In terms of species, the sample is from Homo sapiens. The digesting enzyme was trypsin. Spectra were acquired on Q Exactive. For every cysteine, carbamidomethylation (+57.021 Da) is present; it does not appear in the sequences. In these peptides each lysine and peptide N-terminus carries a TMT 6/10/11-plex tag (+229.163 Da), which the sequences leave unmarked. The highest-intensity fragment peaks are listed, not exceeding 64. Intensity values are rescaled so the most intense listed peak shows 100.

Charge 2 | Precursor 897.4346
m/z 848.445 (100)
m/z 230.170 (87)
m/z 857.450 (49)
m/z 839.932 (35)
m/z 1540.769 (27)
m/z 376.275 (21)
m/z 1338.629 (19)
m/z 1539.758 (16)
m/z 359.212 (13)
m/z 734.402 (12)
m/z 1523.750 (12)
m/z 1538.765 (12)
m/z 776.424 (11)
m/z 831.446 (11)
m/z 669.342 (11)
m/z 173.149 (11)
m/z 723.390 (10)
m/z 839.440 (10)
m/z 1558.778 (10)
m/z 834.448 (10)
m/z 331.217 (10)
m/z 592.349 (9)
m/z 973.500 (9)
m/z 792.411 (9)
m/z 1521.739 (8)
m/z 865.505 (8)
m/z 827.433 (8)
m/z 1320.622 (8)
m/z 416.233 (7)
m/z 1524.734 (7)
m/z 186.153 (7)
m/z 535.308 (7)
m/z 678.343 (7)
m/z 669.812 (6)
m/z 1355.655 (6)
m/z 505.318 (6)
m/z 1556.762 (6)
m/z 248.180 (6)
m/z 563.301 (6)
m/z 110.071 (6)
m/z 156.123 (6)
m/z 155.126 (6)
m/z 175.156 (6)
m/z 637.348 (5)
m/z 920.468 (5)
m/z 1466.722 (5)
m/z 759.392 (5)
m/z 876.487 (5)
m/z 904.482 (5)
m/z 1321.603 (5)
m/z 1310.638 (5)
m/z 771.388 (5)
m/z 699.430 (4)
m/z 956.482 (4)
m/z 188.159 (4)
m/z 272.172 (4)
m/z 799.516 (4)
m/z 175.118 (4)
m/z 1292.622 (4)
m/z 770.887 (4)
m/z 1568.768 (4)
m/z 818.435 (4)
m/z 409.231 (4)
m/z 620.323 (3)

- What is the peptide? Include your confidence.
  EGFGRQS(ph)MSEK
Confidence in the match: near certain, 99%
Other candidates: none close

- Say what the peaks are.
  {"tag ion": 230.170, "a1": 331.217, "b1": 359.212, "y1": 376.275, "b2": 416.233, "y2": 505.318, "a3": 535.308, "b3": 563.301, "y3": 592.349, "b4": 620.323, "y10-H3PO4 2+": 669.342, "y4": 723.390, "b5-NH3": 759.392, "b5": 776.424, "y5-H3PO4": 792.411, "parent-H3PO4 2+": 848.445, "a6": 876.487, "b6": 904.482, "y6-H3PO4": 920.468, "b7-H3PO4": 973.500, "b10-H3PO4": 1320.622}

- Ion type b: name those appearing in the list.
  b1, b2, b3, b4, b5 and b6.

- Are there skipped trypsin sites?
  missed=1; after R5.

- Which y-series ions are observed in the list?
  y1, y2, y3 and y4.